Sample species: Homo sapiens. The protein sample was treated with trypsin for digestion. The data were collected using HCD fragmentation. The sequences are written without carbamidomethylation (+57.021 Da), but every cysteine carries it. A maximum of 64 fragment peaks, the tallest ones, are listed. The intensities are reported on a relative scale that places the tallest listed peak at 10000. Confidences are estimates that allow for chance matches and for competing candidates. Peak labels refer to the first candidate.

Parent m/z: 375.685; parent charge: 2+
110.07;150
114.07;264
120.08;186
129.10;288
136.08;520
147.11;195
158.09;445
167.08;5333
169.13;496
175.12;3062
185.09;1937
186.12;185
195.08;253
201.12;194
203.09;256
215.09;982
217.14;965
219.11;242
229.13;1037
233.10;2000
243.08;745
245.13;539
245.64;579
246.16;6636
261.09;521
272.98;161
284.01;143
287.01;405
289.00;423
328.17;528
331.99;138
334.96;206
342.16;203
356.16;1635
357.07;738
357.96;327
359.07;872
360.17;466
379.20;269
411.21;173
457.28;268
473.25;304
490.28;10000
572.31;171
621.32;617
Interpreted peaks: y1-NH3 158.09 | y1 175.12 | MA internal 203.09 | ML-CO internal 217.14 | y2-NH3 229.13 | a2 233.10 | b2-H2O 243.08 | ML internal 245.13 | y4++ 245.64 | y2 246.16 | b2 261.09 | b3-H2O 356.16 | y3-NH3 360.17 | y4-NH3 473.25 | y4 490.28 | y5 621.32
Peptide candidates:
1. EMLMAR - 0.90
PTMs: none | Chemical formula: C30H55N9O9S2 | Theoretical neutral mass: 749.3564 Da | Explained intensity: 65% | Cleavages seen: 4 of 5 | Protein match: Prefoldin subunit 1 (PFDN1, O60925) | Species: Homo sapiens | Measured neutral mass: 749.355 Da